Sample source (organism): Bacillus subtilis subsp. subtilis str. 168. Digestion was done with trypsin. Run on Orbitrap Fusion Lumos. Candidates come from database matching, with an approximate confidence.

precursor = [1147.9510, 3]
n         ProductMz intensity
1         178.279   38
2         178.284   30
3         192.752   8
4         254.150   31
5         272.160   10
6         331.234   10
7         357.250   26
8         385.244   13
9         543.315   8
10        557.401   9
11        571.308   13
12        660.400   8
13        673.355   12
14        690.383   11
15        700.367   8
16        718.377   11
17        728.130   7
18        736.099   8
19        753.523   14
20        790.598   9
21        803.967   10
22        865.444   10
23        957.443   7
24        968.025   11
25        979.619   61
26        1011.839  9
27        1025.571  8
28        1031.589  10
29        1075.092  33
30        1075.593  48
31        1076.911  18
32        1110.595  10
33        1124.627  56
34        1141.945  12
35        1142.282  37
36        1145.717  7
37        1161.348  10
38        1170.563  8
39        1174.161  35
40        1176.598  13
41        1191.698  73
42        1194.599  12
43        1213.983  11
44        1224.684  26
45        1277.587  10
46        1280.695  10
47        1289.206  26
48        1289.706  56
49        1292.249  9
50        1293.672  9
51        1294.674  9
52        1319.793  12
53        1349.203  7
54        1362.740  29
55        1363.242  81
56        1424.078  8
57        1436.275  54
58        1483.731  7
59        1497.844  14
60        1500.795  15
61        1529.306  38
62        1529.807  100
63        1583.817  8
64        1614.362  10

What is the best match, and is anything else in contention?
LTGIGEFFETVVTLDDVTNAKPDPEPVLLALK
Match confidence: almost certain
Could also be: n/a

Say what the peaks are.
ion	m/z
b3-H2O	254.150
b3	272.160
y3	331.234
a4	357.250
b4	385.244
a6	543.315
y5	557.401
b6	571.308
y12²⁺	660.400
a7	690.383
b7-H2O	700.367
b7	718.377
y7	753.523
b8	865.444
y18²⁺	968.025
y9	979.619
y20²⁺	1075.092
y20²⁺ 13C	1075.593
y21²⁺	1124.627
p-H2O³⁺	1141.945
p-NH3³⁺	1142.282
y22²⁺	1174.161
b11-H2O	1176.598
y11	1191.698
b11	1194.599
y23²⁺	1224.684
y24-NH3²⁺	1280.695
y24²⁺	1289.206
y24²⁺ 13C	1289.706
b12	1293.672
b12 13C	1294.674
y12	1319.793
y25²⁺	1362.740
y25²⁺ 13C	1363.242
y26²⁺	1436.275
y27²⁺	1500.795
y28²⁺	1529.306
y28²⁺ 13C	1529.807
y30²⁺	1614.362

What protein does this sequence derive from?
Pyrophosphatase PpaX (ppaX, Q9JMQ2), residues 121 to 152.

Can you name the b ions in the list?
b3, b4, b6, b7, b8, b11 and b12.

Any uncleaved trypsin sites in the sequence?
No missed sites.

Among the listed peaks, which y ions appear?
y3, y5, y7, y9, y11, y12, y18, y20, y21, y22, y23, y24, y25, y26, y27, y28 and y30.